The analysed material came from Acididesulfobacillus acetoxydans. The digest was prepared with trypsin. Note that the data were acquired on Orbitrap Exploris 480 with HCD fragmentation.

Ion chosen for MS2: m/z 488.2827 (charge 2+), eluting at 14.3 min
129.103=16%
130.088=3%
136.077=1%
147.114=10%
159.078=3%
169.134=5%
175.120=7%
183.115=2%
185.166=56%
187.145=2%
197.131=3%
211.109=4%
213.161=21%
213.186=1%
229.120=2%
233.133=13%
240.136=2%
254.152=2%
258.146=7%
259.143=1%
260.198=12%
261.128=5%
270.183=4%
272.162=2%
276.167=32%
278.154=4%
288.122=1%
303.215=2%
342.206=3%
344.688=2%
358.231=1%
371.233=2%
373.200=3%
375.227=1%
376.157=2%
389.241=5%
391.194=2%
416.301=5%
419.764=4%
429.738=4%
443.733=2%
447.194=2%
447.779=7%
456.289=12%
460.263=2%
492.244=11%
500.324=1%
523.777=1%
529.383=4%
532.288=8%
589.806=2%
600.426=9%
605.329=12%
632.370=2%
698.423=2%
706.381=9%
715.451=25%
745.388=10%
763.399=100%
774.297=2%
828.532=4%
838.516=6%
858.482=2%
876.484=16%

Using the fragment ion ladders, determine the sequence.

Precursor neutral mass is 974.551 Da (m/z 488.2827, charge state 2+).

y ions in order from the C-terminus, measured from water plus a proton (19.018):
y1 175.120: +156.102 = R
y2 276.167: +101.047 = T
y3 391.194: +115.027 = D
y4 492.244: +101.050 = T
y5 605.329: +113.085 = L/I
y6 706.381: +101.052 = T
y7 763.399: +57.018 = G
y8 876.484: +113.085 = L/I
Spacing between the final y ion and MH+: 99.07 = V

b series, N-terminal residue first, counted from a proton (1.007):
b2 213.161: +212.154 = a gap that fits L/I + V (order open)
b3 270.183: +57.022 = G
b4 371.233: +101.050 = T

Record: peptide VLGTLTDTR, matched; mass 974.540 Da, calculated. The masses do not tell L from I, so that choice is not read from the ladders.

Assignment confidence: near certain, 99%
Annotated peaks: y1 +R at 175.120, y2 +T at 276.167, y3 +D at 391.194, y4 +T at 492.244, y5 +L at 605.329, y6 +T at 706.381, y7 +G at 763.399, y8 +L at 876.484, b2 +VL at 213.161, b3 +G at 270.183, b4 +T at 371.233, y2-NH3 at 259.143, y6-H2O++ at 344.688, y7-H2O at 745.388, y7-H2O++ at 373.200, y8-H2O++ at 429.738, a2 at 185.166, int(GT) at 159.078, int(LGT-H2O) at 254.152, int(LGT) at 272.162
Likely co-fragmented peptide: M[+15.9949]LDAILKR, 2+, precursor 488.29. Ions: b2 at 261.128, y2 at 303.215, b3 at 376.157, y3 at 416.301, b4 at 447.194, y4 at 529.383, y5 at 600.426, y6 at 715.451, y7 at 828.532